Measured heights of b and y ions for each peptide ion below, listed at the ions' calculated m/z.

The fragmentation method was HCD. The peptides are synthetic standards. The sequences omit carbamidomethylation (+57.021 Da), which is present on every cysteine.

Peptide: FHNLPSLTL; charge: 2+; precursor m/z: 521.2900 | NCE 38
132.102 : 41 (y1)
233.150 : 64 (y2)
256.634 : 1 (b4(2+))
285.135 : 88 (b2)
305.161 : 2 (b5(2+))
346.234 : 1 (y3)
348.677 : 4 (b6(2+))
399.178 : 100 (b3)
405.219 : 1 (b7(2+))
455.743 : 1 (b8(2+))
512.262 : 63 (b4)
530.318 : 2 (y5)
609.314 : 3 (b5)
696.346 : 23 (b6)
809.430 : 7 (b7)

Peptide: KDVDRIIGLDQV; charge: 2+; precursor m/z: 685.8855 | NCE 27
246.145 : 36 (y2)
361.172 : 23 (y3)
449.261 : 12 (b8(2+))
458.225 : 16 (b4)
505.803 : 24 (b9(2+))
531.277 : 19 (y5)
563.317 : 78 (b10(2+))
627.346 : 100 (b11(2+))
644.361 : 17 (y6)
727.410 : 16 (b6)
840.494 : 70 (b7)
897.515 : 22 (b8)
913.547 : 20 (y8)
1010.599 : 62 (b9)
1125.626 : 78 (b10)
1127.642 : 14 (y10)
1242.669 : 31 (y11)

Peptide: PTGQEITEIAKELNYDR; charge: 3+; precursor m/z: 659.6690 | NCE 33
175.119 : 71 (y1)
199.108 : 51 (b2)
256.129 : 10 (b3)
290.146 : 7 (y2)
384.188 : 16 (b4)
453.209 : 14 (y3)
469.241 : 33 (y7(2+))
504.759 : 13 (y8(2+))
513.230 : 19 (b5)
561.301 : 13 (y9(2+))
567.252 : 29 (y4)
625.822 : 7 (y10(2+))
626.314 : 29 (b6)
649.335 : 14 (b12(2+))
676.346 : 41 (y11(2+))
680.336 : 58 (y5)
727.362 : 10 (b7)
732.888 : 25 (y12(2+))
797.410 : 39 (y13(2+))
809.379 : 83 (y6)
856.405 : 28 (b8)
861.439 : 21 (y14(2+))
889.950 : 100 (y15(2+))
901.944 : 14 (b16(2+))
937.474 : 72 (y7)
940.473 : 90 (y16(2+))
969.489 : 13 (b9)
1008.511 : 75 (y8)
1040.526 : 12 (b10)
1121.595 : 26 (y9)
1250.638 : 16 (y10)
1351.685 : 42 (y11)

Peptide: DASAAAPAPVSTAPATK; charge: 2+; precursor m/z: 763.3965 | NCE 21
147.113 : 1 (y1)
187.071 : 1 (b2)
274.103 : 2 (b3)
345.140 : 5 (b4)
416.178 : 22 (b5)
416.250 : 7 (y4)
436.248 : 2 (y9(2+))
487.215 : 47 (b6)
487.287 : 2 (y5)
520.293 : 5 (y11(2+))
555.811 : 6 (y12(2+))
584.267 : 1 (b7)
591.330 : 2 (y13(2+))
626.848 : 2 (y14(2+))
655.305 : 4 (b8)
670.364 : 2 (y15(2+))
675.367 : 3 (y7)
851.426 : 1 (b10)
871.488 : 10 (y9)
942.525 : 3 (y10)
1039.578 : 100 (y11)
1110.615 : 17 (y12)
1181.652 : 5 (y13)

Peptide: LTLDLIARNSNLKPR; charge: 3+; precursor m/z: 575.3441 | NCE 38
175.119 : 14 (y1)
215.139 : 30 (b2)
272.172 : 20 (y2)
400.267 : 6 (y3)
443.250 : 6 (b4)
492.789 : 4 (y8(2+))
513.351 : 4 (y4)
528.307 : 22 (y9(2+))
556.334 : 1 (b5)
584.849 : 35 (y10(2+))
627.394 : 4 (y5)
641.391 : 93 (y11(2+))
698.905 : 87 (y12(2+))
714.426 : 4 (y6)
740.455 : 2 (b7)
755.447 : 100 (y13(2+))
775.457 : 1 (b14(2+))
805.970 : 61 (y14(2+))
828.469 : 10 (y7)
984.570 : 1 (y8)
1010.599 : 4 (b9)
1211.674 : 2 (b11)

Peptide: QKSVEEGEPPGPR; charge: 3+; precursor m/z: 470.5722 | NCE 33
175.119 : 2 (y1)
213.627 : 12 (y4(2+))
257.161 : 1 (b2)
262.153 : 89 (y5(2+))
272.172 : 2 (y2)
329.193 : 9 (y3)
344.193 : 2 (b3)
379.688 : 1 (b7(2+))
426.246 : 87 (y4)
443.261 : 1 (b4)
444.209 : 1 (b8(2+))
523.299 : 100 (y5)
572.304 : 2 (b5)
577.278 : 1 (y11(2+))
652.341 : 2 (y6)
701.346 : 1 (b6)
709.363 : 6 (y7)
758.368 : 4 (b7)
838.405 : 2 (y8)
887.411 : 3 (b8)
967.448 : 1 (y9)
1153.548 : 1 (y11)

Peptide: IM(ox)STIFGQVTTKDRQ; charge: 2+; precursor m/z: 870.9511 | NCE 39
147.076 : 7 (y1)
261.127 : 49 (b2)
303.178 : 57 (y2)
348.159 : 13 (b3)
418.204 : 11 (y3)
449.206 : 8 (b4)
516.775 : 2 (y9(2+))
546.299 : 11 (y4)
590.309 : 6 (y10(2+))
647.347 : 17 (y5)
748.395 : 34 (y6)
847.463 : 27 (y7)
975.522 : 10 (y8)
1032.543 : 76 (y9)
1179.612 : 100 (y10)
1292.696 : 27 (y11)
1393.743 : 13 (y12)
1480.775 : 31 (y13)

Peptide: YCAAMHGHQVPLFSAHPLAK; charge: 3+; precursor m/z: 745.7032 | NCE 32
147.113 : 10 (y1)
218.150 : 17 (y2)
324.101 : 35 (b2)
331.234 : 4 (y3)
395.138 : 18 (b3)
428.287 : 72 (y4)
435.745 : 5 (y8(2+))
464.681 : 12 (b8(2+))
466.175 : 8 (b4)
492.287 : 4 (y9(2+))
528.711 : 88 (b9(2+))
540.814 : 27 (y10(2+))
565.346 : 17 (y5)
578.245 : 30 (b10(2+))
626.771 : 5 (b11(2+))
636.383 : 9 (y6)
723.415 : 31 (y7)
791.296 : 8 (b7)
870.483 : 50 (y8)
885.467 : 4 (y16(2+))
920.986 : 5 (y17(2+))
928.355 : 32 (b8)
956.504 : 16 (y18(2+))
983.567 : 21 (y9)
1036.520 : 5 (y19(2+))
1056.414 : 24 (b9)
1080.620 : 100 (y10)
1155.482 : 26 (b10)
1179.688 : 11 (y11)